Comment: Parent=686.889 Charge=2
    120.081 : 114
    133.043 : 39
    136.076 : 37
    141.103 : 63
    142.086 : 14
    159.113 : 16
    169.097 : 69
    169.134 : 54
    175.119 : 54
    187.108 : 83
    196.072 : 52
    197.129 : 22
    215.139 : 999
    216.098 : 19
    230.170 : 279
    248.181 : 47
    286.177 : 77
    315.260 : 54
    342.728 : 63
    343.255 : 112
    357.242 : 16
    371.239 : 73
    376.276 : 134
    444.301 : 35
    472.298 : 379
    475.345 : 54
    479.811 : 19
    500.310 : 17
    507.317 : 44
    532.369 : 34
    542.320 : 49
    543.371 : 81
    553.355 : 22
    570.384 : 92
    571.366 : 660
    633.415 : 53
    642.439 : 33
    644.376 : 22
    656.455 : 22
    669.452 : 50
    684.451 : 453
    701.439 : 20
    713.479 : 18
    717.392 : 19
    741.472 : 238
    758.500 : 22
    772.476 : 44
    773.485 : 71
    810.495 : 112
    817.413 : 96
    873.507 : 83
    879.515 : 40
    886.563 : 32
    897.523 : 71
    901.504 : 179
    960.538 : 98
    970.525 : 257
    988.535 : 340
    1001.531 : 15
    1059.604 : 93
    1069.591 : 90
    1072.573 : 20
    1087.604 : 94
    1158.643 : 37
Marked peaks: 215.139 (y2 +PV), 286.177 (y3 +A), 343.255 (b1 +[+229.1629]-L), 472.298 (b2 +E), 571.366 (b3 +V), 684.451 (b4 +L), 741.472 (b5 +G), 901.504 (b6 +C[+57.0215]), 988.535 (b7 +S), 1087.604 (b8 +V), 1158.643 (b9 +A), 197.129 (y2-H2O), 553.355 (b3-H2O), 970.525 (b7-H2O), 1069.591 (b8-H2O), 315.260 (a1), 444.301 (a2), 543.371 (a3), 656.455 (a4), 713.479 (a5), 873.507 (a6), 960.538 (a7), 1059.604 (a8), 141.103 (int AP-CO), 159.113 (int SV-CO), 169.097 (int AP), 187.108 (int SV), 133.043 (immonium C(cam)), 230.170 (intact tag)
Match: [+229.1629]-LEVLGC[+57.0215]SVAPV
P(correct): 99%
Next best: -
Elemental formula: C58[13C]4H106N13[15N]O18S; Matched intensity: 75%; Bonds covered: 9 of 10; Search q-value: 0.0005; Source protein: Adipocyte enhancer-binding protein 1 (AEBP1, Q8IUX7); Location: 535-545; Protein's organism: Homo sapiens; Termini: one end was not made by the enzyme

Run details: The sample originates from Homo sapiens. Proteogenomic study of lung adenocarcinoma in never-smokers lacking EGFR and ALK alterations, integrating genome, transcriptome and TMT-based proteome and phosphoproteome of tumors and adjacent normal tissue. Tumors were classified into proliferation, immune, angiogenesis and metabolism subgroups with distinct outcomes. Each run is one high-pH fraction of a TMT 10-plex set mixing several patients' samples. The sample: material: lung tissue; clinical group: never-smoker lung adenocarcinoma without EGFR or ALK alteration; extract: tryptic peptides, high-pH reversed-phase fraction, global proteome; fraction: 8. For digestion, trypsin was used. Acquisition: HCD on Q Exactive.